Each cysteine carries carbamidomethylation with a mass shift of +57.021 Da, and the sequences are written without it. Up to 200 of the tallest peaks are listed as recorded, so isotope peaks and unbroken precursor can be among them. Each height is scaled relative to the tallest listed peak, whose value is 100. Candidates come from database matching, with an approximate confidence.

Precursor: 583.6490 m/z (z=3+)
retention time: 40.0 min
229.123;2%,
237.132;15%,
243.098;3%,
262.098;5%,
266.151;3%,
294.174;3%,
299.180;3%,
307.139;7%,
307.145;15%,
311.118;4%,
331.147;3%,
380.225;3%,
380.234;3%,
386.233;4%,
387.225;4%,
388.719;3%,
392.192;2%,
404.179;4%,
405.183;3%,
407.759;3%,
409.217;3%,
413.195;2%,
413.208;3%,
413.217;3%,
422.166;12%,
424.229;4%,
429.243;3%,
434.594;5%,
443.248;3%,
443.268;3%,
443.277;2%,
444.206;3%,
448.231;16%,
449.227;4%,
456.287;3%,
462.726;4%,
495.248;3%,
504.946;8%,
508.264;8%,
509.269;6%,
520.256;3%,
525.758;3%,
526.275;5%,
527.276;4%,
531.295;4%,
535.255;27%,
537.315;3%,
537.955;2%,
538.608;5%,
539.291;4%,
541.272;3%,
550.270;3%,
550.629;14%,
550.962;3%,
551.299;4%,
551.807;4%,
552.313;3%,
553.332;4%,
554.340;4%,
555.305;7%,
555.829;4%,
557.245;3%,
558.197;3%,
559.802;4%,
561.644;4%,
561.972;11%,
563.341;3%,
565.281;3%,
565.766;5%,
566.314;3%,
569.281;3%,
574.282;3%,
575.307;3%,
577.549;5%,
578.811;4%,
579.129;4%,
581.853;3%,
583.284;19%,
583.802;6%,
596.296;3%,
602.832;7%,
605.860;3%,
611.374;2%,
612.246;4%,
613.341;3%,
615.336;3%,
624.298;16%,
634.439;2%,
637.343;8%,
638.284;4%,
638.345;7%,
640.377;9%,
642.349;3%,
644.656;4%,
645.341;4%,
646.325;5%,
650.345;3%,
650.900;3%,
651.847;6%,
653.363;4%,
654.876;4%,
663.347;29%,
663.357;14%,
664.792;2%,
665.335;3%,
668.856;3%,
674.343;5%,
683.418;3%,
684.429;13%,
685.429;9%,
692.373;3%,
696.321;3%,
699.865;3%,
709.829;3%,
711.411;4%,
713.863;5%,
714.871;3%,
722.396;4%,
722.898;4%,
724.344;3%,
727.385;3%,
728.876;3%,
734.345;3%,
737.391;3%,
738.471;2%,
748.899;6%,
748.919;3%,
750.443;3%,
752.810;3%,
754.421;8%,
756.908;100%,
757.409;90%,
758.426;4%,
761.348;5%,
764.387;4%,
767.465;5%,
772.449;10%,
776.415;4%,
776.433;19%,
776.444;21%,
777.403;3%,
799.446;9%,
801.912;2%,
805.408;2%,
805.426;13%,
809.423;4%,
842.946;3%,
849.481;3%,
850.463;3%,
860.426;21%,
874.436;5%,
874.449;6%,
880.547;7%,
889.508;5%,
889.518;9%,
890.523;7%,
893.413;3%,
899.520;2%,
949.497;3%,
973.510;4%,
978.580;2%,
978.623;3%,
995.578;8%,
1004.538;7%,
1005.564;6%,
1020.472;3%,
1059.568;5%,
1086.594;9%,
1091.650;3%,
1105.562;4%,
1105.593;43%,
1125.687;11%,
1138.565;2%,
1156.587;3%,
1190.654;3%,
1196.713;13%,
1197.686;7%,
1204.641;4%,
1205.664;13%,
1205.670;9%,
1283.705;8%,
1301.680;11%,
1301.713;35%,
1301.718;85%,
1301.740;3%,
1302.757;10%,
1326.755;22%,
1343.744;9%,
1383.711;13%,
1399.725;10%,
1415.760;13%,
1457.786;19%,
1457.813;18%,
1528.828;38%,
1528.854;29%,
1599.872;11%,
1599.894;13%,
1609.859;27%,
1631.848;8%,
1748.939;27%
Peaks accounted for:
- y2, 307.15
- y3, 422.17
- y4, 535.26
- y5, 663.35
- y6, 776.43
- y6++, 388.72
- y7, 889.52
- y8, 1004.54
- y9, 1105.59
- y10++, 602.83
- y11, 1301.71
- y12, 1415.76
- y13++, 756.91
- y14+++, 550.63
- b2, 237.13
- b4, 448.23
- b8, 860.43
- b9, 973.51
- b10, 1086.59
- b14++, 801.91
- y5-H2O, 645.34
- y5-NH3, 646.33
- y6-H2O, 758.43
- y11-H2O, 1283.71
- y11-H2O++, 642.35
- y12-NH3++, 699.87
- y14-H2O, 1631.85
- b7-H2O, 727.39
- p, 1748.94
- TDIL internal, 443.25
- PNPVT internal, 509.27
- PNPVTD internal, 624.30
- y14+++ isotope, 550.96
- y14+++ 2nd isotope, 551.30
- y13++ isotope, 757.41
- y7 isotope, 890.52
Candidates, best first:
1. VHPNPVTDILKIDCK [0.99]
Mods: only the fixed ones; Precursor error: -2.2 ppm; Organism: Chryseobacterium nematophagum; Order not fixed by the main ion series: none

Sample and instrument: Organism: Chryseobacterium nematophagum. Conditions of this sample: material: culture supernatant (secreted proteins); genotype: wild type; time: overnight culture; extract: TCA precipitation. Proteolysis: trypsin. Acquired on timsTOF HT.